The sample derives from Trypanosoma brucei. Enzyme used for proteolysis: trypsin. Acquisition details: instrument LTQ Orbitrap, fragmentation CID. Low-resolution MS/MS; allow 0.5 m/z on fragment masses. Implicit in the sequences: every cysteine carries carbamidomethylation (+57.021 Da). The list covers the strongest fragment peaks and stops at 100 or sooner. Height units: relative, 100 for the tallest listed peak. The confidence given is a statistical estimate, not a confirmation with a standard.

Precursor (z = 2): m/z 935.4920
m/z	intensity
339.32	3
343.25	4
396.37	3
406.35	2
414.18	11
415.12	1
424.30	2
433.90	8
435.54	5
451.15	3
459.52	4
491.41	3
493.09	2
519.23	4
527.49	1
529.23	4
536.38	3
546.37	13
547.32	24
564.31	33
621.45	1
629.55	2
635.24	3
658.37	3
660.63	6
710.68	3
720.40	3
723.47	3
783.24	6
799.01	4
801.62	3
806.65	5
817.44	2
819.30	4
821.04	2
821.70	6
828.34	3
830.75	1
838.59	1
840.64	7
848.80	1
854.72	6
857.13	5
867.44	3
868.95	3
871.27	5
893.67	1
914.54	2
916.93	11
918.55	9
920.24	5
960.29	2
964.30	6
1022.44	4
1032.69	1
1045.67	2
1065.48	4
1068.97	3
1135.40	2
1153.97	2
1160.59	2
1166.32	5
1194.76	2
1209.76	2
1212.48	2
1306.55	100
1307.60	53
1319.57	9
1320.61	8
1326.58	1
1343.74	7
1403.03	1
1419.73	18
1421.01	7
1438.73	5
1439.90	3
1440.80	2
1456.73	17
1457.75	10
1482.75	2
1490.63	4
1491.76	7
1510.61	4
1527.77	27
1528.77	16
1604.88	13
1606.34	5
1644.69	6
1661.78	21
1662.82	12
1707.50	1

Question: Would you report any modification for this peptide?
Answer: No reportable modification.

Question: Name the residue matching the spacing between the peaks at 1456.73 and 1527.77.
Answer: Subtraction gives 71.04, which matches the residue mass of alanine (A) (71.04).

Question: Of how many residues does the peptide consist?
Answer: It has 17 residues.

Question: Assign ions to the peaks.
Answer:
* 343.25 = y3
* 414.18 = y4
* 658.37 = y6
* 1209.76 = y10
* 1306.55 = y11
* 1419.73 = y12
* 1604.88 = y14
* 1661.78 = y15
* 451.15 = b5
* 564.31 = b6
* 1065.48 = b10
* 1212.48 = b11
* 1343.74 = b12
* 1456.73 = b13
* 1527.77 = b14
* 1045.67 = y9-NH3
* 546.37 = b6-H2O
* 547.32 = b6-NH3
* 918.55 = b9-H2O
* 1438.73 = b13-H2O
* 1510.61 = b14-NH3
* 536.38 = a6
* 415.12 = y4 iso1
* 1307.60 = y11 iso1
* 1439.90 = b13-H2O iso1
* 1457.75 = b13 iso1
* 1528.77 = b14 iso1
* 1662.82 = y15 iso1

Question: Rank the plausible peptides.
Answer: HAGNALPFQEFMIAPVK (confidence 0.99)

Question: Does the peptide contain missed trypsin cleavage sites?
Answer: None present.

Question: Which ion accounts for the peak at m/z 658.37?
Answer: That peak, m/z 658.37, is y6: the last 6 residues (MIAPVK), charge 1+.

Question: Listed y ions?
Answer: y3, y4, y6, y10, y11, y12, y14 and y15.

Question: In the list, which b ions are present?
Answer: b5, b6, b10, b11, b12, b13 and b14.